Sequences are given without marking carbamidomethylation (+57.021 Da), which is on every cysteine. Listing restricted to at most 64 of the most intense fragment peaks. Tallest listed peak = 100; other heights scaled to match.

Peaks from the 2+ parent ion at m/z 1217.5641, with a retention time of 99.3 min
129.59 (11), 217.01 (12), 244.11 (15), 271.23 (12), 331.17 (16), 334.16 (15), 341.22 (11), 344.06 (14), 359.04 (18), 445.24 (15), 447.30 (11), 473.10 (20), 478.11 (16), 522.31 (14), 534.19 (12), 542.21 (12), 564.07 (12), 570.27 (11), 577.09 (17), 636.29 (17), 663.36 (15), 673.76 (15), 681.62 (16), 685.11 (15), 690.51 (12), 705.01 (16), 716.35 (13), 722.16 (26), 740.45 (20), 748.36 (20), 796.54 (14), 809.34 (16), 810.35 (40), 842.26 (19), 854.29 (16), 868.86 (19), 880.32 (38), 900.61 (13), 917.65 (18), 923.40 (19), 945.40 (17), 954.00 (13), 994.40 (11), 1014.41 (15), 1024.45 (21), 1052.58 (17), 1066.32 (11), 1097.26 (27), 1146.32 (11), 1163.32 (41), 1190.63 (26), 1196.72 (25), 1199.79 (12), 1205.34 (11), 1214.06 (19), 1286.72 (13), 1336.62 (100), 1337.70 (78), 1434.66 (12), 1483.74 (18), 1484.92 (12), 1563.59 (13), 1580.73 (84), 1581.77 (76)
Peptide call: FADENYNPFPSQTLEFSSNVK
Conf.: very strong
Theoretical neutral mass: 2433.1125 Da | Precursor mass error: +0.5 ppm | Intensity explained: 42% | Bonds covered: 10 of 20 | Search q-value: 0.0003 | Protein: Integrin alpha 3 protein (itga3b, D7PS99) | Measured neutral mass: 2433.114 Da | Order not shown by the fragments: F1-D3, E4-N5, Y6-N7, P10-Q12, E15-F16, S18-K21
Matched peaks:
129.59 11 none
217.01 12 none
244.11 15 none
271.23 12 none
331.17 16 none
334.16 15 b(3)
341.22 11 none
344.06 14 none
359.04 18 none
445.24 15 none
447.30 11 y(4)
473.10 20 none
478.11 16 none
522.31 14 none
534.19 12 y(5)
542.21 12 none
564.07 12 none
570.27 11 none
577.09 17 b(5)
636.29 17 none
663.36 15 y(6)-H2O
673.76 15 none
681.62 16 none
685.11 15 none
690.51 12 none
705.01 16 none
716.35 13 none
722.16 26 b(6)-H2O
740.45 20 none
748.36 20 none
796.54 14 none
809.34 16 none
810.35 40 y(7)
842.26 19 none
854.29 16 b(7)
868.86 19 none
880.32 38 none
900.61 13 none
917.65 18 none
923.40 19 y(8)
945.40 17 none
954.00 13 none
994.40 11 none
1014.41 15 none
1024.45 21 y(9)
1052.58 17 none
1066.32 11 none
1097.26 27 none
1146.32 11 none
1163.32 41 none
1190.63 26 none
1196.72 25 none
1199.79 12 none
1205.34 11 none
1214.06 19 none
1286.72 13 none
1336.62 100 y(12)
1337.70 78 y(12) 13C
1434.66 12 none
1483.74 18 y(13)
1484.92 12 y(13) 13C
1563.59 13 none
1580.73 84 y(14)
1581.77 76 y(14) 13C

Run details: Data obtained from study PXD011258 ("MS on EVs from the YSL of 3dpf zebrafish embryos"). Taxon: Danio rerio. Embryos dissociated with collagenase I; exosomes isolated from supernatant by ultracentrifugation; GFP-trap enrichment; nanoLC C18 100 min gradient on Orbitrap Fusion, HCD with ion trap MS2. Sample details: material: extracellular vesicles. Enzymatic digestion was performed using trypsin. Tandem mass spectra were obtained on LTQ Orbitrap by means of HCD fragmentation. Fragment masses are of low resolution, good to about 0.5 m/z.